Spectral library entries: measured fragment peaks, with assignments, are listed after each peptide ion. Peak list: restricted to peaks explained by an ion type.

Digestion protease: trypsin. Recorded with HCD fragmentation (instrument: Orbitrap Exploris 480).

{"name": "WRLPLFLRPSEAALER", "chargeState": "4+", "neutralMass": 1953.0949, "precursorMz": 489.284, "ms2": [[120.082,384,"F immonium"],[175.120,308,"y1"],[304.163,237,"y2"],[417.250,347,"y3"],[456.275,557,"b3"],[571.323,486,"y10++"],[644.859,999,"y11++"],[698.400,488,"b11++"]]}
Confidence in the match: 0.99

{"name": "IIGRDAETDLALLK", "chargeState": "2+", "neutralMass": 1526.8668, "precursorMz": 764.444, "ms2": [[129.103,502,"y1-H2O"],[130.087,230,"y1-NH3"],[147.114,663,"y1"],[157.135,75,"LA-CO internal"],[185.130,67,"LA internal"],[199.182,166,"a2"],[227.178,121,"b2"],[260.198,692,"y2"],[373.282,252,"y3"],[444.321,167,"y4"],[486.246,489,"b9++"],[542.787,335,"b10++"],[555.329,96,"b5"],[557.407,263,"y5"],[578.306,434,"b11++"],[634.855,94,"b12++"],[755.433,157,"parent-H2O++"],[971.484,922,"b9"],[1084.579,276,"b10"],[1155.609,999,"b11"],[1240.689,247,"a12"],[1268.690,830,"b12"],[1353.785,100,"a13"],[1381.778,351,"b13"]]}
Confidence in the match: 0.99

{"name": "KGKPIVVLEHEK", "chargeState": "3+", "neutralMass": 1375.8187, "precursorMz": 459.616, "ms2": [[110.072,157,"H immonium"],[129.103,441,"y1-H2O"],[147.114,91,"y1"],[267.110,174,"EH internal"],[312.218,151,"b6++"],[314.221,137,"b3"],[339.242,191,"KPI internal"],[377.711,137,"y6++"],[380.198,106,"LEH internal"],[413.217,340,"y3"],[453.941,190,"parent-NH3+++"],[454.277,210,"parent-NH3+++ 13C"],[507.330,112,"b5-NH3"],[509.237,112,"LEHE internal"],[524.250,146,"y4-H2O"],[524.357,203,"b5"],[532.316,131,"y9++"],[542.259,392,"y4"],[606.404,140,"b6-NH3"],[623.426,348,"b6"],[655.344,999,"y5"],[754.414,933,"y6"],[853.482,297,"y7"]]}
Confidence in the match: 0.99

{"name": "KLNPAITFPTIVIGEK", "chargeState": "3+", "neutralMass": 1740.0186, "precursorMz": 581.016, "ms2": [[120.081,999,"F immonium"],[129.103,188,"y1-H2O"],[147.113,58,"y1"],[199.109,81,"PT internal"],[333.180,70,"y3"],[360.725,81,"b7-H2O++"],[369.735,75,"b7++"],[411.265,90,"PTIV internal"],[428.762,376,"y8++"],[446.266,182,"y4"],[524.324,227,"b5"],[545.330,174,"y5"],[637.407,193,"b6"],[720.444,273,"b7-H2O"],[738.458,252,"b7"],[741.931,57,"y14-NH3++"],[759.467,202,"y7"],[838.512,141,"y8-H2O"],[856.518,603,"y8"],[885.522,122,"b8"]]}
Confidence in the match: 0.99